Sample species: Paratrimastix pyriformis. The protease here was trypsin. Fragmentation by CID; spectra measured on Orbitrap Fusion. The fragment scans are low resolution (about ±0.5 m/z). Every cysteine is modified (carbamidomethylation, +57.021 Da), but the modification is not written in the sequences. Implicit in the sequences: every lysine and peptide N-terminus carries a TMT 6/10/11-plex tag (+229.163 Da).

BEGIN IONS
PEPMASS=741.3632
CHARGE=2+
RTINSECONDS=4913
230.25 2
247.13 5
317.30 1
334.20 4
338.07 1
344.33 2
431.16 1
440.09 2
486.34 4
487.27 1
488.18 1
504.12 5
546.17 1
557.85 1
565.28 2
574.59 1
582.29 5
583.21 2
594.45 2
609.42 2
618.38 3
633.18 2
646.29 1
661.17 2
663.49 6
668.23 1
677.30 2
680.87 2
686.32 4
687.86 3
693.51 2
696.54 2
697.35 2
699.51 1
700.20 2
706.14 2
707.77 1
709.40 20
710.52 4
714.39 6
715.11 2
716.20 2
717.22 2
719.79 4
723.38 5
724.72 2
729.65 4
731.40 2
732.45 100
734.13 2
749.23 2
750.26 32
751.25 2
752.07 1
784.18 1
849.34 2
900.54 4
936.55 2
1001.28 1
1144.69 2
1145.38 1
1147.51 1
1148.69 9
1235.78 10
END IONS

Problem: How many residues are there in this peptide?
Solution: It contains 13 residues.

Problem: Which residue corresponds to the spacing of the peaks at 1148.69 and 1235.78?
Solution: The two peaks differ by 87.09; this matches serine (S), residue mass 87.03.

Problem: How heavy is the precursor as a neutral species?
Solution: 1480.712 Da, where the mass equals 2 times (m/z − 1.00728).

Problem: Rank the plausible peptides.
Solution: ASSASVPATM[Oxidation]SPM (firm)

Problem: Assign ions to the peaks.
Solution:
ion	m/z
y2	247.13
y3	334.20
y5	582.29
y7	750.26
b8	900.54
b10	1148.69
b11	1235.78
b6-18	714.39
y5 M+1	583.21
y7 M+1	751.25

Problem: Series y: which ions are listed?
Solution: y2, y3, y5 and y7.

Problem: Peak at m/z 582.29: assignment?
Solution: m/z: 582.29 | Ion: y5 | Description: the last 5 residues (TMSPM), charge 1+

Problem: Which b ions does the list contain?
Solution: b8, b10 and b11.